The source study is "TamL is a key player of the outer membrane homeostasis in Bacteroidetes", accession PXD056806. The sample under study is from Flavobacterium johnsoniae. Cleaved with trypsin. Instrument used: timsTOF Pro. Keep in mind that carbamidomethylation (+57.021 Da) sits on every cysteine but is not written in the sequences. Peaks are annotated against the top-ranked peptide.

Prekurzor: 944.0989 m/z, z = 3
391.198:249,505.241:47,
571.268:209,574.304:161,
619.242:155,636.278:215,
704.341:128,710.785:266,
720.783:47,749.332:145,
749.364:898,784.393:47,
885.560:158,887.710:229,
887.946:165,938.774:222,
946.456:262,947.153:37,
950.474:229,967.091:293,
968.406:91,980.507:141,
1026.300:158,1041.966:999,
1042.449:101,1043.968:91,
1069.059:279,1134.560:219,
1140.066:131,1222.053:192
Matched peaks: 391.198 b3 | 505.241 b4 | 636.278 b5 | 749.364 b6 | 619.242 b5-NH3
Match: LYNNMIPDCPGGGTVSWTNPWGEHK
Confidence: 0.60
Precursor neutral mass: 2829.275 Da